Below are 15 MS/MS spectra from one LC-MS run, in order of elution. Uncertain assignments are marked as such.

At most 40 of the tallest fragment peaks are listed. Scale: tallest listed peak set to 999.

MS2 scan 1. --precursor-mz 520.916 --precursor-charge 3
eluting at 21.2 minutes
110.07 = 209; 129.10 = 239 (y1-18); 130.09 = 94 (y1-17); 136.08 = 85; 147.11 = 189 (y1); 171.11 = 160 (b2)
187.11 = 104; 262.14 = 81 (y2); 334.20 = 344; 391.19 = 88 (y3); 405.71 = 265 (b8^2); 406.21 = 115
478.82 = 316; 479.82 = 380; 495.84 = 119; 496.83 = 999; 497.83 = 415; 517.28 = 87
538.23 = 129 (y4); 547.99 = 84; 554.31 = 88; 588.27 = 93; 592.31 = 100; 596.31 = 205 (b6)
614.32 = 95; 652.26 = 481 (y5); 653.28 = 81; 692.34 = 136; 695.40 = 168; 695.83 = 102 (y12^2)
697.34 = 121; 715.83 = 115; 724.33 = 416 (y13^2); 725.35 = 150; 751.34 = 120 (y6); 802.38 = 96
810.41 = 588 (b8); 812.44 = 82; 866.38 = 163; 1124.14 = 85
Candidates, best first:
1. LGPRGDVDVNM(ox)EDK (prob. 0.99)
Calculated mass: 1559.7250 Da; Share of listed intensity explained: 40%; Organism: Homo sapiens

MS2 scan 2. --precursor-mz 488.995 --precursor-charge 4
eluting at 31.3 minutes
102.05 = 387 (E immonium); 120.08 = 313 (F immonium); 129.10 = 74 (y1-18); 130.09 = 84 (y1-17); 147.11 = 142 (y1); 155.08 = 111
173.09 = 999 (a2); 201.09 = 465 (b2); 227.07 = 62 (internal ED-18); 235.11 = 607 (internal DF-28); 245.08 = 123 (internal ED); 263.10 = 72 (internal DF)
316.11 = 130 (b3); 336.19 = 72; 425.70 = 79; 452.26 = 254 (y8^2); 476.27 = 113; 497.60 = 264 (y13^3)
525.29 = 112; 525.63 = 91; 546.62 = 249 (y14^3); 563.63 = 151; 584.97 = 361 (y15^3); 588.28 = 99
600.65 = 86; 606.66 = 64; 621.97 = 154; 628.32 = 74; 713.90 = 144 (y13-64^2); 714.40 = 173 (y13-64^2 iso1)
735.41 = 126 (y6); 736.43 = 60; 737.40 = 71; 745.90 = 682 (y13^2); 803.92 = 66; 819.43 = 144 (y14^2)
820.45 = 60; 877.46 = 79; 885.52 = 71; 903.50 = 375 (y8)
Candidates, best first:
1. AEDFGNRLM(ox)PAFRTPSK (prob. 0.90)
Calculated mass: 1951.9574 Da; Share of listed intensity explained: 79%; Organism: Homo sapiens

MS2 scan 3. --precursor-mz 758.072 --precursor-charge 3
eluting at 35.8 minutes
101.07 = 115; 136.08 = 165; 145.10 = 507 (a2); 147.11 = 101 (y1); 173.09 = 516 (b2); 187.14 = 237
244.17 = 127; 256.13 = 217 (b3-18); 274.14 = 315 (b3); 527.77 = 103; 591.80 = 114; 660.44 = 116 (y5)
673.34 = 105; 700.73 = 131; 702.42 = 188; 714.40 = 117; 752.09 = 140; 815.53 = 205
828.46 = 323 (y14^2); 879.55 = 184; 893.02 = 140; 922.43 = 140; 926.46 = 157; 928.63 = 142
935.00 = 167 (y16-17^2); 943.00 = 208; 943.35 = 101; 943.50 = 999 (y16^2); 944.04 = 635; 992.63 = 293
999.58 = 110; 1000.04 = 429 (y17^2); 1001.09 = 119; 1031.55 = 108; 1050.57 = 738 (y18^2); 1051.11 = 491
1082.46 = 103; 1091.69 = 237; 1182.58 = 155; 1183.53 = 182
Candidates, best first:
1. TATITEPRGNEEAQ(deam)IFRPLK (prob. 0.45)
2. TATITEPRGN(deam)EEAQIFRPLK (prob. 0.45)
Organism: Homo sapiens

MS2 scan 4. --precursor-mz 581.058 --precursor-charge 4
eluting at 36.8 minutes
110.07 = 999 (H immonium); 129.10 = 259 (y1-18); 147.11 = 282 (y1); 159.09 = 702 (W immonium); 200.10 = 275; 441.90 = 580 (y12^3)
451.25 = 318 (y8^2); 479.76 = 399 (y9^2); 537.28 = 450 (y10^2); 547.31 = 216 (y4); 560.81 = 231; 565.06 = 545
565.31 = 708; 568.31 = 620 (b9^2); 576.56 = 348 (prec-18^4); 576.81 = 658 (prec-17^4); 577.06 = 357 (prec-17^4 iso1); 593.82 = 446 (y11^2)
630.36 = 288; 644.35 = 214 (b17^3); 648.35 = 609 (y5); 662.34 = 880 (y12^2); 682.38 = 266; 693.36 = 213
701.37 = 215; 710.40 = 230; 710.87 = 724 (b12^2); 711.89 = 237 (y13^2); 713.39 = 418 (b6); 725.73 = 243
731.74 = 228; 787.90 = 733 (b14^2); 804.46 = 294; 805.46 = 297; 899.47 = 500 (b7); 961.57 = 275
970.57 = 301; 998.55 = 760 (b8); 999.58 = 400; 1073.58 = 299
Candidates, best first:
1. ETLRNVWVHLDGPGVTRPM(ox)K (prob. 0.99)
Calculated mass: 2320.2110 Da; Share of listed intensity explained: 69%; Organism: Homo sapiens

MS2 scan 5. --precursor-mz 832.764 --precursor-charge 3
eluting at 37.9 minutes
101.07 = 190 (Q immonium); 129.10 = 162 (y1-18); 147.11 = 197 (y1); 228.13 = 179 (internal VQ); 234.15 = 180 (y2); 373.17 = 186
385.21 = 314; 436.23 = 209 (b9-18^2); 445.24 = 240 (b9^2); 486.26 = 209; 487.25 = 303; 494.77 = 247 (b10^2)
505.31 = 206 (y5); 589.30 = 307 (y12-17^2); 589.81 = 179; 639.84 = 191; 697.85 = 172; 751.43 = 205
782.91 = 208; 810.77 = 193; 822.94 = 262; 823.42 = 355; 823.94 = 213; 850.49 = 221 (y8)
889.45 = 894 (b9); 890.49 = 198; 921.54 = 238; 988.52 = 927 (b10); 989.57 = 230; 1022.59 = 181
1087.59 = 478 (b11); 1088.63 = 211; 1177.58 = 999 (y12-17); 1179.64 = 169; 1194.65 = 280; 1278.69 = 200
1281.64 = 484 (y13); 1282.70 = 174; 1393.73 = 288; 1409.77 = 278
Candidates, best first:
1. LARFADGSAVVQSGDTAVM(ox)VTAVSK (prob. 0.90)
Calculated mass: 2495.2690 Da; Share of listed intensity explained: 53%; Organism: Homo sapiens

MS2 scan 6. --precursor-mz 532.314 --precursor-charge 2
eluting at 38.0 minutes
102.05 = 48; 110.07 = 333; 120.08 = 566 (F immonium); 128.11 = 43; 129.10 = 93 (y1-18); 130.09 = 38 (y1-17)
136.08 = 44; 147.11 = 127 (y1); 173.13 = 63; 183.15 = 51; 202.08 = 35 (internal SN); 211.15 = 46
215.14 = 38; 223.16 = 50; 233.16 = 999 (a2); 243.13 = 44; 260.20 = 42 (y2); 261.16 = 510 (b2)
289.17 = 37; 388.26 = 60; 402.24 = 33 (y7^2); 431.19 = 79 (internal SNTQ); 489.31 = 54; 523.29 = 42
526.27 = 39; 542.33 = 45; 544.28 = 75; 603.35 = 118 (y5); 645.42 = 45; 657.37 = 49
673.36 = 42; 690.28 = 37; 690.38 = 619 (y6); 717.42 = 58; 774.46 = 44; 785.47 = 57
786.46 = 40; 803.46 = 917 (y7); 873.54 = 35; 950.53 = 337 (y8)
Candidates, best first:
1. LFLSNTQIK (prob. 0.90)
Calculated mass: 1062.6073 Da; Share of listed intensity explained: 75%; Organism: Homo sapiens

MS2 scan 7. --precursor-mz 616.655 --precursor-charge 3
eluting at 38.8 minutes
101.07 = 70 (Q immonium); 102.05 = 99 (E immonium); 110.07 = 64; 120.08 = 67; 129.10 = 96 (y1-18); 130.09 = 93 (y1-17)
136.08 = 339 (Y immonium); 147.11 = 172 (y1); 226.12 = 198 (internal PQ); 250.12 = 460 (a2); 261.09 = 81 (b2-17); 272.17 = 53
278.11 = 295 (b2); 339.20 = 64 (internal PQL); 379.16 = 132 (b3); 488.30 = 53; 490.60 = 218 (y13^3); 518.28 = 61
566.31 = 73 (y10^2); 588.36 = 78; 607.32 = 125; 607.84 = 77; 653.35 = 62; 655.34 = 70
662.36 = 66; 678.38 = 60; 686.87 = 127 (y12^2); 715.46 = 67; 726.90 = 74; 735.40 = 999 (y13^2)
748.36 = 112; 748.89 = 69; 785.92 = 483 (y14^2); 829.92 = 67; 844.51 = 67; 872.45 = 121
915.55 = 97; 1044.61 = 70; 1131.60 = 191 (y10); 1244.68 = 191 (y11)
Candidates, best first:
1. NYTPQLSEAEVERAIK (prob. 0.90)
Calculated mass: 1846.9425 Da; Share of listed intensity explained: 73%; Organism: Homo sapiens

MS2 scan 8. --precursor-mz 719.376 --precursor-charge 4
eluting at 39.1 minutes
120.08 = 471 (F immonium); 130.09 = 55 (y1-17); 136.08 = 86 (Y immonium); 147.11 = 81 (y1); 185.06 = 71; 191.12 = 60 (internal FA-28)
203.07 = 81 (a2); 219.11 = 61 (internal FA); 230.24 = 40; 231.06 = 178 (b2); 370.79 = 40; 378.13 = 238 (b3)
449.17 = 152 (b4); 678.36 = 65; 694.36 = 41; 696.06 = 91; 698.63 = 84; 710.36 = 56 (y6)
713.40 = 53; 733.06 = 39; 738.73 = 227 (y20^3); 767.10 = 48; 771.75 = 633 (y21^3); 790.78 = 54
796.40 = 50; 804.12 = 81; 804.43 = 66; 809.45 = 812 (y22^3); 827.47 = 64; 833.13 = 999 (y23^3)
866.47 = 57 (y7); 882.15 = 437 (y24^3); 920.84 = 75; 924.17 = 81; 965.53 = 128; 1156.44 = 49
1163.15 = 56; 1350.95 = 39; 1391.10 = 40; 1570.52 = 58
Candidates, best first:
1. DDFALVQRPGPGLSQEAARRYGELTK (prob. 0.90)
Calculated mass: 2873.4784 Da; Share of listed intensity explained: 77%; Organism: Homo sapiens

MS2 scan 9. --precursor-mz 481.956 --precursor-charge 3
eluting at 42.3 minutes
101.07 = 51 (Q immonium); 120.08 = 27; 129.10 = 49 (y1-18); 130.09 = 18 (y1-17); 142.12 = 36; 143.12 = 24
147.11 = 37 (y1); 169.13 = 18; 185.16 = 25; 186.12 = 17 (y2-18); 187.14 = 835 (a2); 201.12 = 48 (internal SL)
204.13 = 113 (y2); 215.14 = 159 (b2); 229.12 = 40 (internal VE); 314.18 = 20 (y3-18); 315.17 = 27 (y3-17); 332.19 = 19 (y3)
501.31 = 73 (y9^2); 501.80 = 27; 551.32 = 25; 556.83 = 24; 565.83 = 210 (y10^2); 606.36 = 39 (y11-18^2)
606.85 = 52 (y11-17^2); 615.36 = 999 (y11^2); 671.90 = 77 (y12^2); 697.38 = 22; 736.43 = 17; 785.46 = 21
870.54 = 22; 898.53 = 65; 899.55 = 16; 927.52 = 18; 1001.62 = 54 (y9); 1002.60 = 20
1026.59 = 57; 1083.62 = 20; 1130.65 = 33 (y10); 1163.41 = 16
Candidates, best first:
1. TIVETIRVSLQGK (prob. 0.99)
Calculated mass: 1442.8457 Da; Share of listed intensity explained: 86%; Organism: Homo sapiens

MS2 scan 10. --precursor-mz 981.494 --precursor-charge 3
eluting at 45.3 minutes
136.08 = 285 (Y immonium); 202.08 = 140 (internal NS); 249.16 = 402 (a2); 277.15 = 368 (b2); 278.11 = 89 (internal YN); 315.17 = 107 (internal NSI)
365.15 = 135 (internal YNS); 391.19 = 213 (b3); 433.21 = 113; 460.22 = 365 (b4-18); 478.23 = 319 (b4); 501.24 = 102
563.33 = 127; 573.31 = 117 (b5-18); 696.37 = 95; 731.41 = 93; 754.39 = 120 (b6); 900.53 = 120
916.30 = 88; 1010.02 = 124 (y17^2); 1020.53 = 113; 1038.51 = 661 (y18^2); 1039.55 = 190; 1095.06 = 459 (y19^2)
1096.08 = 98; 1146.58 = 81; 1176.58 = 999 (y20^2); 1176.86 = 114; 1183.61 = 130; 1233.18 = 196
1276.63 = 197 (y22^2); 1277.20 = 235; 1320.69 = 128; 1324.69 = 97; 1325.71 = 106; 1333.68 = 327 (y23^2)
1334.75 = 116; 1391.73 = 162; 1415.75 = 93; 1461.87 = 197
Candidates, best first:
1. IYNSIYIGSQDALIAHYPRIYNDDK (prob. 0.90)
Calculated mass: 2941.4610 Da; Share of listed intensity explained: 66%; Organism: Homo sapiens

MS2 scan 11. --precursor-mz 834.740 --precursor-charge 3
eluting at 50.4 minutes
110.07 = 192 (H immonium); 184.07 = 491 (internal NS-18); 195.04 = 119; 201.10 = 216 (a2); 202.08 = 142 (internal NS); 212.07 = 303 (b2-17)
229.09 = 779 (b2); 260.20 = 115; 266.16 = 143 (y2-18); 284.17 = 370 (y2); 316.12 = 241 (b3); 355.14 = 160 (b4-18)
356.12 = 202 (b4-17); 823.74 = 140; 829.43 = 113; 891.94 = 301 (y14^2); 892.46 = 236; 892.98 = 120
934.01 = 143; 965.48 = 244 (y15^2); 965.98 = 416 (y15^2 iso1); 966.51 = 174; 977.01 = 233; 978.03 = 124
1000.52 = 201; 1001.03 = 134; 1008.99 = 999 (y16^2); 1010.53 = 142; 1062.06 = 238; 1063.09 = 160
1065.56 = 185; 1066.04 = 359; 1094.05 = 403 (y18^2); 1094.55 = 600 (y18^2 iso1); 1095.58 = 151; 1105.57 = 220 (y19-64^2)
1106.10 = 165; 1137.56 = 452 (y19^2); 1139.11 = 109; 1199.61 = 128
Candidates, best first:
1. NNSGLSFEELYRNAYTM(ox)VLHK (prob. 0.90)
Calculated mass: 2501.2009 Da; Share of listed intensity explained: 66%; Organism: Homo sapiens

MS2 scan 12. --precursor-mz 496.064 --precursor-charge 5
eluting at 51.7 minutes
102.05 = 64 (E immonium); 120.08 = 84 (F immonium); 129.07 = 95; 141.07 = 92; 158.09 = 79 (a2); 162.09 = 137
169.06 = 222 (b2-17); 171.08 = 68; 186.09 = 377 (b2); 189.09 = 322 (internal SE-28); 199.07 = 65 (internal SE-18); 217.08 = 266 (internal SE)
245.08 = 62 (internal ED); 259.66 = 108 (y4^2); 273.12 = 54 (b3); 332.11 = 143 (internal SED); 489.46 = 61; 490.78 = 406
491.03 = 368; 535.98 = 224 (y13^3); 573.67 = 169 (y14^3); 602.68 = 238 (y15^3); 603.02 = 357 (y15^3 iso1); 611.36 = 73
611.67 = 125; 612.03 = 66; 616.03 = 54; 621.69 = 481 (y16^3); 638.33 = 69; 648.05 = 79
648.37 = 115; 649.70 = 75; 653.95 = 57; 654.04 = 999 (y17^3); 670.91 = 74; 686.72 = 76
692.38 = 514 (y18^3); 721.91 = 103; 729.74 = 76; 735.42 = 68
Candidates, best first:
1. GQSEDPGSLLSLFRRLSDQRSK (prob. 0.90)
Calculated mass: 2475.2830 Da; Share of listed intensity explained: 67%; Organism: Homo sapiens

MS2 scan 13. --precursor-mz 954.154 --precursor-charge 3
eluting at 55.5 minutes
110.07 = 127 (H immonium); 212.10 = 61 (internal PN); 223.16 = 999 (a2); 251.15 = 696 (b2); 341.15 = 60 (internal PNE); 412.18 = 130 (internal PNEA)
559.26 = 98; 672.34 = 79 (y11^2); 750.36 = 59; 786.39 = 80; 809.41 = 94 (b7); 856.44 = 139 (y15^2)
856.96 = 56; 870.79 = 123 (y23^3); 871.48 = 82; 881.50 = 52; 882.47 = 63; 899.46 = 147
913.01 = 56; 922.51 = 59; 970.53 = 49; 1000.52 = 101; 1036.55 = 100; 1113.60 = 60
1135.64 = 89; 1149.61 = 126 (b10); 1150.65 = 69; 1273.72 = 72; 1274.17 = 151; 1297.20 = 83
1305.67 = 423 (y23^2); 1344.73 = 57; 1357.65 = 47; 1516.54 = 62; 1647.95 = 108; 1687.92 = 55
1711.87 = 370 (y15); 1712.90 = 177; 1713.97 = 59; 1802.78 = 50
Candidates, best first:
1. HIPNEAFLNLPASLTELHINDNM(ox)LK (prob. 0.60)

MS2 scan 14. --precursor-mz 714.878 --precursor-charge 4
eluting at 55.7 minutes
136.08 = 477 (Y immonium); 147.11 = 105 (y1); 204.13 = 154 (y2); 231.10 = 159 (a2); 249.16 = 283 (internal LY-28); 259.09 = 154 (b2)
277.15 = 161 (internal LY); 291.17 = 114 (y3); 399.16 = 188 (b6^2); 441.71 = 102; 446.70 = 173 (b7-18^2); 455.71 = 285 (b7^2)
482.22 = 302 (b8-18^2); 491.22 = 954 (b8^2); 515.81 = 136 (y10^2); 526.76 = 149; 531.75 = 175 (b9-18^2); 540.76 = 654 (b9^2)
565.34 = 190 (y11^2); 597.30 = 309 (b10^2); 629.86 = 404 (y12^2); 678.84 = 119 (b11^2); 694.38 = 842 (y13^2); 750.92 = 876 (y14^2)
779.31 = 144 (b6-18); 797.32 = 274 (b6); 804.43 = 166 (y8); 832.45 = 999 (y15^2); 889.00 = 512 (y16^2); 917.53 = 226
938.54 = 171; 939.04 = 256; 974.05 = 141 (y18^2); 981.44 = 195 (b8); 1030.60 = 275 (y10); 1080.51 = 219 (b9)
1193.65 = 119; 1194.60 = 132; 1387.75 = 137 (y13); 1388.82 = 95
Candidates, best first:
1. EEYHTHLAVLYLEEVLLQRASASGK (prob. 0.99)
Calculated mass: 2855.4818 Da; Share of listed intensity explained: 89%; Organism: Homo sapiens

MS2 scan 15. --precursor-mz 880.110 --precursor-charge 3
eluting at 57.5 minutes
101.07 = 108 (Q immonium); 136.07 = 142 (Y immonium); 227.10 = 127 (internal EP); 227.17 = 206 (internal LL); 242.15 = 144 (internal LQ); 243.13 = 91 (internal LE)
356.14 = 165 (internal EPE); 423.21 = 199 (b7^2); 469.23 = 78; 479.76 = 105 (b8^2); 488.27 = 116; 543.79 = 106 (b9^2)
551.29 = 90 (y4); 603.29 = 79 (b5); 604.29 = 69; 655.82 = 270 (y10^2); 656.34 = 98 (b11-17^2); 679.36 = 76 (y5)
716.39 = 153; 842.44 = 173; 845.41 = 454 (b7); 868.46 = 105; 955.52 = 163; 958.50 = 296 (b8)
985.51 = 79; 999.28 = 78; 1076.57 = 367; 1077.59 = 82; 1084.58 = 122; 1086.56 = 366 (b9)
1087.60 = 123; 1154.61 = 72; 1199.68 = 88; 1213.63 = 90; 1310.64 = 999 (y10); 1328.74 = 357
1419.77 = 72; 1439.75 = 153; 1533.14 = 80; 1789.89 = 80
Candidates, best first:
1. M(ox)DRALLELQLEPEELYQTFQR (prob. 0.90)
Calculated mass: 2637.3109 Da; Share of listed intensity explained: 60%; Organism: Homo sapiens

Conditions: Sampled organism(s): Homo sapiens. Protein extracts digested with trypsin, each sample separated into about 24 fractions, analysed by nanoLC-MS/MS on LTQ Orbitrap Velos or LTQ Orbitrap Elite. Digestion protease: trypsin. Method used for fragmentation: HCD.